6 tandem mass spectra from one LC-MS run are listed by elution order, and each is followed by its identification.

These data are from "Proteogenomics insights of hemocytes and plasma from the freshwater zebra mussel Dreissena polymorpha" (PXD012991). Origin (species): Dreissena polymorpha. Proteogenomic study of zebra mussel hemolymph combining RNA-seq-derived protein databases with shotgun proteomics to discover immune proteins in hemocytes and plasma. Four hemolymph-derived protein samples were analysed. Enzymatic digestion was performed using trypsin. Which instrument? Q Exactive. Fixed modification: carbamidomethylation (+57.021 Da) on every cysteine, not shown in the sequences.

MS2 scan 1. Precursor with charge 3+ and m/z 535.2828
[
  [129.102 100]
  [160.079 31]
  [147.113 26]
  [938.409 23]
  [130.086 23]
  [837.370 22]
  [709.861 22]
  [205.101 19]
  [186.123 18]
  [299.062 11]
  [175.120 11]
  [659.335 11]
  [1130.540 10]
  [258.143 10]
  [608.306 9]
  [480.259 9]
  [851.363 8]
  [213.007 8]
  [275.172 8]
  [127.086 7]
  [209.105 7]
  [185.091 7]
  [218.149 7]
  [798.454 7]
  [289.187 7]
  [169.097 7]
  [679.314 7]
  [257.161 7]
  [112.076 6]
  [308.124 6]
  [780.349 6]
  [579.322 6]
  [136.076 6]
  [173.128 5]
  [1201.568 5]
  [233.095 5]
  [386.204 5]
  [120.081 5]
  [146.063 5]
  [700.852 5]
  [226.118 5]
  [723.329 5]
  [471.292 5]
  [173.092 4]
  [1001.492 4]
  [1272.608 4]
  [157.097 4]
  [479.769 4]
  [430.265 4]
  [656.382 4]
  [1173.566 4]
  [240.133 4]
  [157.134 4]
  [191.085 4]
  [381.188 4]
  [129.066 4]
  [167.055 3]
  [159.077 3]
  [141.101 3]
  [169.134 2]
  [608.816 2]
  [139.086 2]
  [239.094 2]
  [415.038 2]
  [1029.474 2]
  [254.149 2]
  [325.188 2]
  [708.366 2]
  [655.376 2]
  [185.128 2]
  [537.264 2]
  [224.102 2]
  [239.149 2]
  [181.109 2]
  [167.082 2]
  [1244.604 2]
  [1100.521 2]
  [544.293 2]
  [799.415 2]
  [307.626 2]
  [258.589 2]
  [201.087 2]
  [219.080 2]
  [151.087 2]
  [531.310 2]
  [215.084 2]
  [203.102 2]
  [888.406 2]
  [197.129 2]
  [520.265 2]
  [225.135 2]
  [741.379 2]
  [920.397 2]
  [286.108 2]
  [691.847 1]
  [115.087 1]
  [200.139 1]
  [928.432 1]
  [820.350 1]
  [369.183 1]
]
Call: GKTTEEARAELEAAK (confidence 99%)
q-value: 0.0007; Measured neutral mass: 1602.827 Da; Order taken from the database: G1-K2, A7-E10, L11-E12
Peak assignments: [(129.10, "y1-H2O"), (130.09, "y1-NH3"), (147.11, "y1"), (169.10, "b2-NH3"), (186.12, "b2"), (200.14, "y2-H2O"), (218.15, "y2"), (289.19, "y3"), (479.77, "y9²⁺"), (531.31, "y5"), (537.26, "b10²⁺"), (544.29, "y10²⁺"), (608.82, "y11²⁺"), (659.34, "y12²⁺"), (700.85, "y13-H2O²⁺"), (709.86, "y13²⁺")]

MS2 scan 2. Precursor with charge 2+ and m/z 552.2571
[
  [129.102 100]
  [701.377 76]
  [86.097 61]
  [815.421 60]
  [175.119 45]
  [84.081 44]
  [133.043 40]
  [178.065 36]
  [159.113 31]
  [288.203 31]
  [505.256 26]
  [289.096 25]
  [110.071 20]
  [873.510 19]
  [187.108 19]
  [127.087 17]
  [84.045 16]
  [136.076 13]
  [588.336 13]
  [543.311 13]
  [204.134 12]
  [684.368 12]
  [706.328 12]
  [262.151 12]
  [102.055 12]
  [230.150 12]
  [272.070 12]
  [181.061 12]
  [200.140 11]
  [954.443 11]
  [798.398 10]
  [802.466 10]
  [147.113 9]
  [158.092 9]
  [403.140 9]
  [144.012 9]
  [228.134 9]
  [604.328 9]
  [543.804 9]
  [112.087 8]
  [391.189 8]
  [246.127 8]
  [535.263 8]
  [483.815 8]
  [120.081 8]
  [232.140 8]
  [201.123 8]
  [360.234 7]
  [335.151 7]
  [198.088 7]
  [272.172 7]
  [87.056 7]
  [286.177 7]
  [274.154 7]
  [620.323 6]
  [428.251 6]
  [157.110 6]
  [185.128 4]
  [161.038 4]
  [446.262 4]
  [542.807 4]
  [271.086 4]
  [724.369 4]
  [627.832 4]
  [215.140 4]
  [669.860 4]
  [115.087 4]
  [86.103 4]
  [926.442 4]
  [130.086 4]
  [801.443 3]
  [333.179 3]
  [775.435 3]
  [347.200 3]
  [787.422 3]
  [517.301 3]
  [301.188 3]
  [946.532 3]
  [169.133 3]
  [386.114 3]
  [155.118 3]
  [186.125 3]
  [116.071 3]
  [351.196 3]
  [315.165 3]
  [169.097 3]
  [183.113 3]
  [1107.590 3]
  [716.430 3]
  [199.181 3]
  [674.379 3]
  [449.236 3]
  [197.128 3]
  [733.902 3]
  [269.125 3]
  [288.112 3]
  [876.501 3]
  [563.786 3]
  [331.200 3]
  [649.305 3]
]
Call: CQNPVGLCR (confidence 99%)
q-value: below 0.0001; Measured neutral mass: 1102.500 Da; Order taken from the database: C1-Q2, G6-L7
Peak assignments: [(84.05, "Q-NH3 immonium"), (86.10, "L/I immonium"), (87.06, "N immonium"), (112.09, "R-NH3 immonium"), (133.04, "a1"), (157.11, "y1-H2O"), (158.09, "y1-NH3"), (175.12, "y1"), (271.09, "b2-H2O"), (272.07, "b2-NH3"), (289.10, "b2"), (335.15, "y2"), (351.20, "y6²⁺"), (386.11, "b3-NH3"), (403.14, "b3"), (505.26, "y4"), (604.33, "y5"), (701.38, "y6"), (798.40, "y7-NH3"), (815.42, "y7")]
Probably mixed in: TKATIAALEGK, 2+, precursor 551.83. Ions: y1 147.11, y2 204.13, b2 230.15, b3 301.19, y3 333.18, y4 446.26, y5 517.30, y6 588.34, y8 802.47, y9 873.51

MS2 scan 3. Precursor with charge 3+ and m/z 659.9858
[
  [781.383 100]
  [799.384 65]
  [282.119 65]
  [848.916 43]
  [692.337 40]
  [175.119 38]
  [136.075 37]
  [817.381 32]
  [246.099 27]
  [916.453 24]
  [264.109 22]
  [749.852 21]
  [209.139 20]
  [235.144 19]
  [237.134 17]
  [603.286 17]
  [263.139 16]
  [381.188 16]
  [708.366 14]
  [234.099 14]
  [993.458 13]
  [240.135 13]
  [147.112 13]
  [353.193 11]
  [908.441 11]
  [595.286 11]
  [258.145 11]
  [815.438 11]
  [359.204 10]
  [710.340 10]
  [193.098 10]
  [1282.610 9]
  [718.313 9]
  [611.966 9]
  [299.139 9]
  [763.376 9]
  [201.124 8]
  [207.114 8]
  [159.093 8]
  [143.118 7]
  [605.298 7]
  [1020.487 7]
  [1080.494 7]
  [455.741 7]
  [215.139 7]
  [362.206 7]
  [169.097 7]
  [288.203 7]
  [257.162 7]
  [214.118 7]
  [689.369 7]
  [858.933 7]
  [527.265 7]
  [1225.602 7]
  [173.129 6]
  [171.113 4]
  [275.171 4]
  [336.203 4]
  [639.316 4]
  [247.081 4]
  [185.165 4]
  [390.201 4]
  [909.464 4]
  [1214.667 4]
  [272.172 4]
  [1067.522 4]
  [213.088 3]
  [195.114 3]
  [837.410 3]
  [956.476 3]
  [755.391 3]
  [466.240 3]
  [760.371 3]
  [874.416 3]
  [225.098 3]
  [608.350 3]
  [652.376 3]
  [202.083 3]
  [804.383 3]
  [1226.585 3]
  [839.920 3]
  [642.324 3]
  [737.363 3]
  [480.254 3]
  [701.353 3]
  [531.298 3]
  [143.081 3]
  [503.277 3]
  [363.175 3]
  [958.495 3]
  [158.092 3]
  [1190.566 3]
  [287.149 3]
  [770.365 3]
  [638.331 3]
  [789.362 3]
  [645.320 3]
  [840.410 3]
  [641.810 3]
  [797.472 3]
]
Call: GSHVVDSFRPDPTSSSFR (confidence 90%)
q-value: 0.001; Measured neutral mass: 1976.936 Da; Order taken from the database: G1-S2, S7-R9, P10-D11, P12-F17
Peak assignments: [(158.09, "y1-NH3"), (175.12, "y1"), (209.14, "internal HV-CO"), (213.09, "internal PD"), (225.10, "internal SH"), (237.13, "internal HV"), (264.11, "b3-H2O"), (282.12, "b3"), (336.20, "internal HVV"), (353.19, "a4"), (363.18, "b4-H2O"), (381.19, "b4"), (466.24, "internal RPDP"), (480.25, "b5"), (595.29, "b6"), (611.97, "y16³⁺"), (692.34, "y12²⁺"), (749.85, "y13²⁺"), (763.38, "y7-H2O"), (781.38, "y7"), (799.38, "y14²⁺"), (839.92, "y15-H2O²⁺"), (840.41, "y15-NH3²⁺"), (848.92, "y15²⁺"), (908.44, "y16-H2O²⁺"), (993.46, "y9")]

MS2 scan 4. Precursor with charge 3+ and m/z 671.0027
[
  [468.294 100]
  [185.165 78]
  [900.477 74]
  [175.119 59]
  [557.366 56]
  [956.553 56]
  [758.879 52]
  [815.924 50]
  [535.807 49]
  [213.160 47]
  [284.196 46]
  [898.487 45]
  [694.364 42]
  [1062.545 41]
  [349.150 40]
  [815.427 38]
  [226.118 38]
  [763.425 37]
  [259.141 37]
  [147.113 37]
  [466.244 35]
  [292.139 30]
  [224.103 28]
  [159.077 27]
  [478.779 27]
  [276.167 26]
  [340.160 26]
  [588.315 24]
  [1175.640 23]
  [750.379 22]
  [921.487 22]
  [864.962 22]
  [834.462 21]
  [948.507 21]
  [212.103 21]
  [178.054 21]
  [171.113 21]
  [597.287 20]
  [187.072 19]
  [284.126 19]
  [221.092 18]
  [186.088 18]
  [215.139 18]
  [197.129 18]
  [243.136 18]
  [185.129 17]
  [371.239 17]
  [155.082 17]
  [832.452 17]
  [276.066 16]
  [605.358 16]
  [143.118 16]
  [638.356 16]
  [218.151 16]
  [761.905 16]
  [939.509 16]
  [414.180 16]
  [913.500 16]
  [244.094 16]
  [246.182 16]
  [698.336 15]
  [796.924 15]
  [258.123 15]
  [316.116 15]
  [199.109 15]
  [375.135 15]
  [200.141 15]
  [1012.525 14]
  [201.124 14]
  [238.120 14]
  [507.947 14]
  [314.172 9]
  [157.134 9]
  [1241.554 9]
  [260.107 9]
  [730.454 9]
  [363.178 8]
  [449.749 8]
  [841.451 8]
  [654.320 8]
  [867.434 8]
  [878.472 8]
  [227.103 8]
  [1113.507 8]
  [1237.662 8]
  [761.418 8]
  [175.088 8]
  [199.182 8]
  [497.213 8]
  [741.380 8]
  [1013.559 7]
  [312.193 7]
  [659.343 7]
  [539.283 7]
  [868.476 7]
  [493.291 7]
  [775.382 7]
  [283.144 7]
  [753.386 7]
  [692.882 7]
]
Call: YGQIDCVINNAGTHPPVR (confidence 90%)
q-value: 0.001; Measured neutral mass: 2009.986 Da; Order taken from the database: Y1-G2, D5-V7, G12-T13, P16-V17
Peak assignments: [(175.12, "y1"), (221.09, "b2"), (349.15, "b3"), (371.24, "y3"), (375.14, "internal DCV"), (466.24, "y9-NH3²⁺"), (468.29, "y4"), (588.32, "y11²⁺"), (605.36, "y5"), (763.43, "y7"), (775.38, "y14²⁺"), (834.46, "y8"), (948.51, "y9"), (1062.55, "y10"), (1175.64, "y11")]

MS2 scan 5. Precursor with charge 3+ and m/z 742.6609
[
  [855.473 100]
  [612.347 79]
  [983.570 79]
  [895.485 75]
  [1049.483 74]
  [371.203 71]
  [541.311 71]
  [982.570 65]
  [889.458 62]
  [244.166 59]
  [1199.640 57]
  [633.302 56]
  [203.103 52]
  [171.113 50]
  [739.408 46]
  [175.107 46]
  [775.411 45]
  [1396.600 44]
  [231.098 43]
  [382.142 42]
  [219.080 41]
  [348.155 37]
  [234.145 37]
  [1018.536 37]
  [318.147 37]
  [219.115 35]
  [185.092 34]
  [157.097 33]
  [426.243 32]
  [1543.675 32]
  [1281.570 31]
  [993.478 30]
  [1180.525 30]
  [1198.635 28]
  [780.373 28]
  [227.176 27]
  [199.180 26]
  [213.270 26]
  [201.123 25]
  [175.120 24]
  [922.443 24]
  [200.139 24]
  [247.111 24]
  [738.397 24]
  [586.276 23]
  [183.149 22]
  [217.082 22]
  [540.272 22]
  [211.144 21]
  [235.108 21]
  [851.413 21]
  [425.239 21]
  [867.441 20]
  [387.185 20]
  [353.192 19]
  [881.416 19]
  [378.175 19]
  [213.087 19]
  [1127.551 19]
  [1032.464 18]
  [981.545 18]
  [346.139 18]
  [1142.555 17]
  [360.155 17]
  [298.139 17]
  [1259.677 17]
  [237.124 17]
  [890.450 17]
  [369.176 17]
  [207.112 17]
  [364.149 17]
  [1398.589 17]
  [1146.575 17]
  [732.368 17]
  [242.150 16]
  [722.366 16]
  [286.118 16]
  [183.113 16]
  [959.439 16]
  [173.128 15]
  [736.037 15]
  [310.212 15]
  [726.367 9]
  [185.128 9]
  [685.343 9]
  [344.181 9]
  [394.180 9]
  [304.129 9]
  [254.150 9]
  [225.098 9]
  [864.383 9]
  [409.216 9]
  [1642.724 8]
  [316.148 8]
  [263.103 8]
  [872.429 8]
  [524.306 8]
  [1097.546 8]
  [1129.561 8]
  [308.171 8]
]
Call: TTYAM[+15.9949]VFDTMCNYAGLHSK (confidence 99%)
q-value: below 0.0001; Measured neutral mass: 2224.961 Da; Order taken from the database: Y3-M5, G15-L16, S18-K19
Peak assignments: [(175.11, "a2"), (185.09, "b2-H2O"), (203.10, "b2"), (234.15, "y2"), (242.15, "internal AGL"), (308.17, "internal GLH"), (318.15, "internal AM[+15.9949]V"), (346.14, "internal FDT-H2O"), (348.16, "b3-H2O"), (353.19, "y3-H2O"), (364.15, "internal FDT"), (371.20, "y3"), (382.14, "internal YAM[+15.9949]"), (394.18, "internal M[+15.9949]VF"), (541.31, "y5"), (612.35, "y6"), (775.41, "y7"), (872.43, "y8-NH3"), (889.46, "y8"), (1032.46, "y9-NH3"), (1049.48, "y9"), (1180.53, "y10"), (1281.57, "y11"), (1396.60, "y12"), (1543.68, "y13"), (1642.72, "y14")]

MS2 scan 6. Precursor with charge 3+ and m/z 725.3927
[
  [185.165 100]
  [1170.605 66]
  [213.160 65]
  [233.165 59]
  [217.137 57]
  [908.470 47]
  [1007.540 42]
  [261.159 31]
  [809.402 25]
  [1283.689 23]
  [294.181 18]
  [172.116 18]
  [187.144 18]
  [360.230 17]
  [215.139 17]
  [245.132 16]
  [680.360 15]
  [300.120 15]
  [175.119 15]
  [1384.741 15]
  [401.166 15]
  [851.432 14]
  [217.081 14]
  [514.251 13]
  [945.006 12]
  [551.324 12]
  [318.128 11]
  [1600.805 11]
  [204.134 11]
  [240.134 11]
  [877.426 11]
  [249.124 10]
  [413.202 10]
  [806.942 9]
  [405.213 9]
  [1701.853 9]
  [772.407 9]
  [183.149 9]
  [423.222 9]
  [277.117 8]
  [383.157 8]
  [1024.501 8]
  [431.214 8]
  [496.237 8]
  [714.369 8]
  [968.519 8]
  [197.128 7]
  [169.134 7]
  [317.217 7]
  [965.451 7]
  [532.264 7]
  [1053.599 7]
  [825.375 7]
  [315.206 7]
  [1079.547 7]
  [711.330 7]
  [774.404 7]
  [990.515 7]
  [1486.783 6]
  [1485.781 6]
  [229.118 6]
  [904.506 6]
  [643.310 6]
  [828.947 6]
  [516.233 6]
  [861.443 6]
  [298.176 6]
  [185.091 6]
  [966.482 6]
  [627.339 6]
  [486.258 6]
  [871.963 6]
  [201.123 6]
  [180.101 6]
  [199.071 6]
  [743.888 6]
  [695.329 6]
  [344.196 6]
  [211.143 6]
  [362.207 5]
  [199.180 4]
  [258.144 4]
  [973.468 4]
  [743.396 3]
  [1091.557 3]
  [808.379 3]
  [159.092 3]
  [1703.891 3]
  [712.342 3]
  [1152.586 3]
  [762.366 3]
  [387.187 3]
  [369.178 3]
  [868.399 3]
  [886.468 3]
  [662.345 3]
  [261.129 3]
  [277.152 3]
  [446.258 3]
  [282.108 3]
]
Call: VLFLTDTTLYVVEEKEFK (confidence 99%)
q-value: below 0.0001; Measured neutral mass: 2173.156 Da; Order taken from the database: V1-L2, F17-K18
Peak assignments: [(185.17, "a2"), (187.14, "internal LT-CO"), (197.13, "internal LT-H2O"), (199.07, "internal TD-H2O"), (201.12, "internal VE-CO"), (213.16, "b2"), (215.14, "internal LT"), (217.08, "internal TD"), (229.12, "internal VE"), (233.17, "internal LF-CO"), (240.13, "internal EK-H2O"), (249.12, "internal EF-CO"), (258.14, "internal EK"), (261.16, "internal LF"), (277.12, "internal EF"), (277.15, "y2-NH3"), (294.18, "y2"), (300.12, "internal TDT-H2O"), (318.13, "internal TDT"), (344.20, "internal FLT-H2O"), (360.23, "b3"), (362.21, "internal FLT"), (369.18, "internal EEK-H2O"), (387.19, "internal EEK"), (405.21, "y3-H2O"), (423.22, "y3"), (431.21, "internal LTDT"), (486.26, "internal VEEK"), (516.23, "internal EEKE"), (551.32, "y4"), (662.35, "y5-H2O"), (680.36, "y5"), (743.40, "y12²⁺"), (809.40, "y6"), (851.43, "y14²⁺"), (908.47, "y7"), (990.52, "y8-NH3"), (1007.54, "y8"), (1152.59, "y9-H2O"), (1170.61, "y9"), (1283.69, "y10"), (1384.74, "y11"), (1485.78, "y12"), (1486.78, "y12 13C"), (1600.81, "y13"), (1701.85, "y14")]